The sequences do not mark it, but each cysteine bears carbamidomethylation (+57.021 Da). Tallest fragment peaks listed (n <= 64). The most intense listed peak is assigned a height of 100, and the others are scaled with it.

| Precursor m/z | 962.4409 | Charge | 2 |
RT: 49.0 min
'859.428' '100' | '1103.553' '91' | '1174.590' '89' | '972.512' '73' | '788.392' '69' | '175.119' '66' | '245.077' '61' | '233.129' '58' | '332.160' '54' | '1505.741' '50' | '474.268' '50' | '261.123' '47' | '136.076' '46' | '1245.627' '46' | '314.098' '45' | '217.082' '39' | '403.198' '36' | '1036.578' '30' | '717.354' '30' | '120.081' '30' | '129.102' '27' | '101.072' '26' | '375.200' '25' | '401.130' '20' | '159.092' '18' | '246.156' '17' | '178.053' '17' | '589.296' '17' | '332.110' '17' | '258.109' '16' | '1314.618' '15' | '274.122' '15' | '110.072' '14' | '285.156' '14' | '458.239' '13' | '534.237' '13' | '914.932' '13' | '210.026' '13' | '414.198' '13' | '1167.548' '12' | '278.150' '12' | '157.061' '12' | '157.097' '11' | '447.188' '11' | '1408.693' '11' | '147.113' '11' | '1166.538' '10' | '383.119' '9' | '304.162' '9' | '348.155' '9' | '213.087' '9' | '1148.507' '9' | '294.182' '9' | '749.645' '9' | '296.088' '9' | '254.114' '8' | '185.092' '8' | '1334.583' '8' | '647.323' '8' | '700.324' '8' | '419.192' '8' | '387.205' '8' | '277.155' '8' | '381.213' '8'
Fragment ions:
y1 175.119
y2 304.162
y3 375.200
y4 474.268
y5 589.296
y6 717.354
y7 788.392
y8 859.428
y9 972.512
y10 1103.553
y11 1174.590
y12 1245.627
y13 1408.693
y14 1505.741
b2 245.077
b3 332.110
y6-NH3 700.324
b3-H2O 314.098
b4-H2O 401.130
a2 217.082
internal SP-CO 157.097
internal SP 185.092
internal PY-CO 233.129
internal PY 261.123
internal AAM 274.122
internal PYA 332.160
internal SPY 348.155
internal AAML 387.205
internal PYAA 403.198
internal AQDV 414.198
internal SPYA 419.192
internal PYAAM 534.237
internal PYAAML 647.323
imm Q 101.072
imm Y 136.076
Best hit: DESSPYAAMLAAQDVAER (confident, 99%)
Modifications: none | Formula: C80H126N22O31S | Calculated monoisotopic mass: 1922.8680 Da | Bond coverage: 16 of 17 | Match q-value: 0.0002

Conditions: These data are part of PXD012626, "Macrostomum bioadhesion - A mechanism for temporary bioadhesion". Species: Macrostomum lignano. Experimental condition: strain: DV1; material: tail tissue; extract: deglycosylated. Proteolysis was carried out with trypsin. The mass spectrometer used was Q Exactive, with HCD as the fragmentation method.